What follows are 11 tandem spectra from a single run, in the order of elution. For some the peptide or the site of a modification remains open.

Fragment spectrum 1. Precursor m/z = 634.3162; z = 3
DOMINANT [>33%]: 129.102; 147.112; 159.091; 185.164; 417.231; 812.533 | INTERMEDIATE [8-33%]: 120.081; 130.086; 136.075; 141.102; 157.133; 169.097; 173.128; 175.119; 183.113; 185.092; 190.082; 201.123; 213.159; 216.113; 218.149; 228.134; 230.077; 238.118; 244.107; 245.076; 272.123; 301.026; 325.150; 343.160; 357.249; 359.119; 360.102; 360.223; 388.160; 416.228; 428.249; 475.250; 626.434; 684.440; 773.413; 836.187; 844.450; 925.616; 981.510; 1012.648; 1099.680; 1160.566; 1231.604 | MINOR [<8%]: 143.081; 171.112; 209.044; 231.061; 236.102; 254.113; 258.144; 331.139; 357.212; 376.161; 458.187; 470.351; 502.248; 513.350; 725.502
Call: VLNDEVAYH(+15.99)AANIDAAAK, 50%; alternatively other, 50%
Ions assigned:
147.112 y1
218.149 y2
360.223 y4
475.250 y5
773.413 y8
844.450 y9
1160.566 y11
1231.604 y12
213.159 b2
129.102 y1-H2O
130.086 y1-NH3
201.123 y2-NH3
185.164 a2
343.160 int. LND
359.119 int. NDE
388.160 int. AYH(+15.99)
458.187 int. NDEV
136.075 Imm-Y

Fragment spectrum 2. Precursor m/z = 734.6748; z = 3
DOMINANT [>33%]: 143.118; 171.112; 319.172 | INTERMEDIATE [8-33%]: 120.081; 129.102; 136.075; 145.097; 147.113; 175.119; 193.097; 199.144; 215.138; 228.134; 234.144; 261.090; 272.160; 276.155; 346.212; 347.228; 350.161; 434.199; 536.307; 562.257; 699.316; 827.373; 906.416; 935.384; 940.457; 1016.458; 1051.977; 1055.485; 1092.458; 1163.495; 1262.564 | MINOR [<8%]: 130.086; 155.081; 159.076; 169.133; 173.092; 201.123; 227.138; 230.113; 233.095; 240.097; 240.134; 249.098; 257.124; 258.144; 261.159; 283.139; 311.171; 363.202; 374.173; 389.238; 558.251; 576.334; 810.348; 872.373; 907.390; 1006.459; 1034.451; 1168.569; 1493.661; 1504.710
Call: no peptide assigned

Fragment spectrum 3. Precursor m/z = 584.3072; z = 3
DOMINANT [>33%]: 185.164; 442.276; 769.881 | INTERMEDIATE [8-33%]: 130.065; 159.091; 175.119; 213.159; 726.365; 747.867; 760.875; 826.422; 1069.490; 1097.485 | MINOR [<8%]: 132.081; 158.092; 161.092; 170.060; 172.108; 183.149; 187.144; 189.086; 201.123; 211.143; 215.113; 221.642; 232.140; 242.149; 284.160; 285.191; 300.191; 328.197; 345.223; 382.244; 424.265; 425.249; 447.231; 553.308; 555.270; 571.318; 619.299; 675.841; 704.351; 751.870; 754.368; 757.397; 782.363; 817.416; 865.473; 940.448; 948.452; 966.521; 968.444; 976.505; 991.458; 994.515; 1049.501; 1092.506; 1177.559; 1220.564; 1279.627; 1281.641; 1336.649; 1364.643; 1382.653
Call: unidentified

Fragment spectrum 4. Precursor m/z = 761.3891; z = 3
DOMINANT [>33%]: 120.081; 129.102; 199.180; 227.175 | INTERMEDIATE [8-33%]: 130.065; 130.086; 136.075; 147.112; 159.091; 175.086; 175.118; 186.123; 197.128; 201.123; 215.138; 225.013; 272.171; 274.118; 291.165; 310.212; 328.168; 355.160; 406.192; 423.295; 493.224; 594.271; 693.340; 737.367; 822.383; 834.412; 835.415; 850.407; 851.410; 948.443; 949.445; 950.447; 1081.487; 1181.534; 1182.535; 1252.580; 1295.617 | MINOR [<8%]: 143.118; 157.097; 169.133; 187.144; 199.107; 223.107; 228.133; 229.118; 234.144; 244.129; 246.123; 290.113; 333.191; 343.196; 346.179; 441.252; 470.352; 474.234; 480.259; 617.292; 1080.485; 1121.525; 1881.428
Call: IIDGFGKPVSFADIEVTSN(+0.98)GSK, 90%
Protein: Carboxypeptidase regulatory-like domain-containing protein (KsCSTR_22620, Q1Q3D6)
Protein positions: 35-56
Protein's organism: Kuenenia stuttgartiensis
Ions assigned:
147.112 y1
234.144 y2
291.165 y3
406.192 y4
493.224 y5
594.271 y6
693.340 y7
822.383 y8
1121.525 y11
227.175 b2
129.102 y1-H2O
130.086 y1-NH3
199.180 a2
333.191 int. FGK
617.292 int. PVSFAD
120.081 Imm-F

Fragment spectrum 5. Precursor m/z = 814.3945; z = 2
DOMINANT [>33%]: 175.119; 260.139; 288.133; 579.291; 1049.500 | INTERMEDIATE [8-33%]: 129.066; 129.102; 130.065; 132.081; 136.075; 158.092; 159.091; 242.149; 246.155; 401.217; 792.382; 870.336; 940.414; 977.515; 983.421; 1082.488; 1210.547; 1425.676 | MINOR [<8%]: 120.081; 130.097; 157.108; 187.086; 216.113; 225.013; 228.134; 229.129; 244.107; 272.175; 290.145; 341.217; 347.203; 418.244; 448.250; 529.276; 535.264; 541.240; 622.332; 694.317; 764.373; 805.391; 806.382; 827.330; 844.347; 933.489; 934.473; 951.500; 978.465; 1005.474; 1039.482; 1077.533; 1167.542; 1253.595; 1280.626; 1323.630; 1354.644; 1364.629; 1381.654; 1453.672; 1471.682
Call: unknown

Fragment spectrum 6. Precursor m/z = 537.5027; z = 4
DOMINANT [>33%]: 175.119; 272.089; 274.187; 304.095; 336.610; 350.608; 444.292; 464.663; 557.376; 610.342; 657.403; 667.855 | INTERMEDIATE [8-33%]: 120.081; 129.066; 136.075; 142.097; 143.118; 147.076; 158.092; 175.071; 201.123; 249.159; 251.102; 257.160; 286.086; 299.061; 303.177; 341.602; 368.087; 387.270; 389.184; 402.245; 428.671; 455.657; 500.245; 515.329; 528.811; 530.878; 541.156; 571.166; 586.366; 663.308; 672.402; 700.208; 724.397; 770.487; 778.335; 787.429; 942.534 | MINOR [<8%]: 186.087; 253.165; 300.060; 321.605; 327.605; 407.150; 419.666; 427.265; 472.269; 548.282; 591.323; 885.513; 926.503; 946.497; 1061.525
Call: SSTQEELDYLRDDLGLVR and a calcium ion in place of two protons (+37.947 Da), position not fixed by the fragments, 90%
Ions assigned:
175.119 y1
274.187 y2
387.270 y3
444.292 y4
557.376 y5
672.402 y6
787.429 y7
472.269 y8 2+
528.811 y9 2+
610.342 y10 2+
667.855 y11 2+
724.397 y12 2+
175.071 b2
571.166 b5
700.208 b6
158.092 y1-NH3
257.160 y2-NH3
427.265 y4-NH3
926.503 y8-NH3
147.076 a2
500.245 int. LRDD
548.282 int. DYLR
136.075 Imm-Y

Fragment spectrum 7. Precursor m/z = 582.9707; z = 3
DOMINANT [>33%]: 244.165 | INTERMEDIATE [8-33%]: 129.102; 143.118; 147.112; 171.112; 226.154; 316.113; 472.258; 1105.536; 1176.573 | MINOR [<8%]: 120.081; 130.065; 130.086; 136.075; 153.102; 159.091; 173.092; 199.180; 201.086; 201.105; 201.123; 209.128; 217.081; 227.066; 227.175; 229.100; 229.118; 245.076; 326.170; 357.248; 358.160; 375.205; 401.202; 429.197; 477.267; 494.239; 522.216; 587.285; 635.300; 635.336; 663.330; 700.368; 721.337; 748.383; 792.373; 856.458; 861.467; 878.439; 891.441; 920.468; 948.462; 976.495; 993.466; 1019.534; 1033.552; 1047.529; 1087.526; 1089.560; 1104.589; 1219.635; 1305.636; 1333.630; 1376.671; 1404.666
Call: VAEDLLIDGVLDPMPK + a sodium ion in place of a proton (+21.982 Da) (site open), 90%
Ions assigned:
147.112 y1
244.165 y2
375.205 y3
472.258 y4
587.285 y5
700.368 y6
856.458 y8
171.112 b2
663.330 b6
891.441 b8
948.462 b9
1047.529 b10
129.102 y1-H2O
130.086 y1-NH3
226.154 y2-H2O
153.102 b2-H2O
143.118 a2
635.336 a6
920.468 a9
1019.534 a10
199.180 int. LL-CO
201.105 int. PM-CO
201.123 int. DL-CO
227.175 int. LL
229.100 int. PM
229.118 int. DL
326.170 int. LDP

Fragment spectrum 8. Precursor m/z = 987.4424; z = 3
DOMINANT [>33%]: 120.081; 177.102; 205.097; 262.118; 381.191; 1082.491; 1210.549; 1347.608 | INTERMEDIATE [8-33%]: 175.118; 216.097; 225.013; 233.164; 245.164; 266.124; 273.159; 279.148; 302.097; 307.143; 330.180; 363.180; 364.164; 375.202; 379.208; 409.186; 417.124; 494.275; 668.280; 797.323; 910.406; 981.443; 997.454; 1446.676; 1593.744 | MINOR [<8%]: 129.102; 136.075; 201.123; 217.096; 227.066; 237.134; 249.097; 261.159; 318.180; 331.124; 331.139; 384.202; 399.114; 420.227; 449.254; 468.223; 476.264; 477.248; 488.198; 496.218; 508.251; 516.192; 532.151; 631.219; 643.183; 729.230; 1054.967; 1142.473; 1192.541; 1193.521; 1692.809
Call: GFGFISQDN(+0.98)GEDVFVHQTAIEC(+57.02)EGFR, 90%
Protein: DNA-binding transcriptional repressor (cspA, Q1Q6A7)
Protein positions: 14-39
Protein's organism: Kuenenia stuttgartiensis
Ions assigned:
175.118 y1
379.208 y3
508.251 y4
668.280 y5
797.323 y6
910.406 y7
981.443 y8
1082.491 y9
1210.549 y10
1347.608 y11
1446.676 y12
1593.744 y13
1692.809 y14
997.454 y17 2+
1054.967 y18 2+
205.097 b2
262.118 b3
409.186 b4
1192.541 y10-H2O
1193.521 y10-NH3
177.102 a2
381.191 a4
201.123 int. IS
216.097 int. SQ
233.164 int. FI-CO
237.134 int. VH
261.159 int. FI
266.124 int. HQ
302.097 int. N(+0.98)GE
318.180 int. GFI
331.124 int. SQD
384.202 int. FVH
417.124 int. DN(+0.98)GE
120.081 Imm-F

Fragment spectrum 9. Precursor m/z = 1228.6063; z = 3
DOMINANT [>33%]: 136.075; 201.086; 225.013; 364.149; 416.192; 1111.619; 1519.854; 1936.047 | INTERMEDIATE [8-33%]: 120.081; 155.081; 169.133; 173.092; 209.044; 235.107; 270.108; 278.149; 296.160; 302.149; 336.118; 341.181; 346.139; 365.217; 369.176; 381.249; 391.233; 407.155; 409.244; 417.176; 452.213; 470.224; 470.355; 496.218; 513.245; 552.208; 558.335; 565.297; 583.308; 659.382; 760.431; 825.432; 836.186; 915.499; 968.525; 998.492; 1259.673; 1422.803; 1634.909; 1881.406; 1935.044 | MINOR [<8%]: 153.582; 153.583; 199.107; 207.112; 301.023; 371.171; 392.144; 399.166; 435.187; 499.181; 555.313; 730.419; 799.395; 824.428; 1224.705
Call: AEYANGYYSFPGDVTLPGFN(+0.98)PPTIPVGGAATGTRPK, 85%; alternatively other, 15%
Ions assigned:
558.335 y5
659.382 y6
730.419 y7
915.499 y10
1111.619 y12
1224.705 y13
1422.803 y15
1519.854 y16
760.431 y16 2+
968.525 y20 2+
1259.673 y26 2+
201.086 b2
364.149 b3
435.187 b4
346.139 b3-H2O
417.176 b4-H2O
173.092 a2
155.081 int. PG
199.107 int. PT
207.112 int. YA-CO
235.107 int. YA
270.108 int. PGD
278.149 int. PPT-H2O
296.160 int. PPT
302.149 int. FPG
369.176 int. PGDV
409.244 int. PPTI
470.224 int. PGDVT
583.308 int. PGDVTL
120.081 Imm-F
136.075 Imm-Y

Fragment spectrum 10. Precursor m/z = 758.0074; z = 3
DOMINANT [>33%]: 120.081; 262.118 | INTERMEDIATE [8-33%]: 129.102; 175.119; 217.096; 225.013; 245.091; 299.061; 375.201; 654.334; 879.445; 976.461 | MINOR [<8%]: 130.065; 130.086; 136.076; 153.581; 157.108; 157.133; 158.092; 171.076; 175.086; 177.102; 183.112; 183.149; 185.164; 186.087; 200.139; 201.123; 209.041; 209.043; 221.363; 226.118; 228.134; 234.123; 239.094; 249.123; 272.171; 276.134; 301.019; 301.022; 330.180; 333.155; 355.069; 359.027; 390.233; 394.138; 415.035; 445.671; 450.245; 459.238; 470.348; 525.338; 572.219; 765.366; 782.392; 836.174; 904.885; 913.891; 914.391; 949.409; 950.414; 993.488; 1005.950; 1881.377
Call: FNLAGGYEIFENPQGFFQR with a calcium ion in place of two protons (+37.947 Da) (unlocalised), 90%
Protein: Exported protein (KsCSTR_12640, Q1Q0F7)
Protein positions: 233-251
Protein's organism: Kuenenia stuttgartiensis
Ions assigned:
175.119 y1
450.245 y3
654.334 y5
782.392 y6
879.445 y7
993.488 y8
913.891 y15 2+
949.409 y16 2+
1005.950 y17 2+
262.118 b2
375.201 b3
157.108 y1-H2O
158.092 y1-NH3
765.366 y6-NH3
976.461 y8-NH3
904.885 y15-H2O 2+
245.091 b2-NH3
234.123 a2
186.087 int. QG
200.139 int. NL-CO
226.118 int. PQ
228.134 int. NL
276.134 int. FQ
333.155 int. QGF
120.081 Imm-F
136.076 Imm-Y
914.391 y15 2+ M+1

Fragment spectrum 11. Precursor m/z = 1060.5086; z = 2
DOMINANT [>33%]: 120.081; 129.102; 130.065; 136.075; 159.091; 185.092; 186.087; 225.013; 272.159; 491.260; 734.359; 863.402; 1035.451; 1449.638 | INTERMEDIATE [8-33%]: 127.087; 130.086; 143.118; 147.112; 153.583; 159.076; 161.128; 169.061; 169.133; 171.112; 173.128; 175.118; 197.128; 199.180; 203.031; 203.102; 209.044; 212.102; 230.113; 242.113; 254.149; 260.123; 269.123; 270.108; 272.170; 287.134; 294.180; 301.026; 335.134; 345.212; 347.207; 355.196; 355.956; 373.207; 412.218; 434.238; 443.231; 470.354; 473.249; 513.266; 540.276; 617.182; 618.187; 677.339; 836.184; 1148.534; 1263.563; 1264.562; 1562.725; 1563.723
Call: no reliable match

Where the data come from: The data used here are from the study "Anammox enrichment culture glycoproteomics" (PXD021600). Organisms in this study: Candidatus Kuenenia stuttgartensis and Candidatus Brocadia sapporoensis. Conditions of this sample: material: enrichment culture biomass. Protease used: trypsin. The instrument was Q Exactive, and the fragmentation method was HCD.